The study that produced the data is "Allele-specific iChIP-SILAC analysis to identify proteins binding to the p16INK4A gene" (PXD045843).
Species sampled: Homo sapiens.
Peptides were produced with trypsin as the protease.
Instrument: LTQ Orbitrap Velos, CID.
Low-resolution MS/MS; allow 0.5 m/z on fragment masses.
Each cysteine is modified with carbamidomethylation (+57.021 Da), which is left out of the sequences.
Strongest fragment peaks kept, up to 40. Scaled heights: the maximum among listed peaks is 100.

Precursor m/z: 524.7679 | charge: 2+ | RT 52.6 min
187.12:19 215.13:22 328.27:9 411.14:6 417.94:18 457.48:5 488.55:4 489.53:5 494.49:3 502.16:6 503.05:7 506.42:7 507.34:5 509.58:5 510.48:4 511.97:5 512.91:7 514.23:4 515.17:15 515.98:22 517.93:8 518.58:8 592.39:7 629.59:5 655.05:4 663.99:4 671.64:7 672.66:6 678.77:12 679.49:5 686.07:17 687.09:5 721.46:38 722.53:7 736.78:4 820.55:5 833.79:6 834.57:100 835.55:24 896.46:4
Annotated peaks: a2 187.12; b2 215.13; b3 328.27; y6++ 417.94; prec-H2O++ 515.98; y4 592.39; y5 721.46; y5 isotope 722.53; y6 834.57; y6 isotope 835.55; b7 896.46
Proposed sequence: DVIEEYFK(+6.02)
Confidence: 0.95
Runners-up: none found
Mods: a heavy SILAC label on K8
Monoisotopic mass: 1047.5220 Da
Explained intensity: 59%
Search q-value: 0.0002
Taxon: Homo sapiens
Stretches of unproven order: D1-V2, E5-F7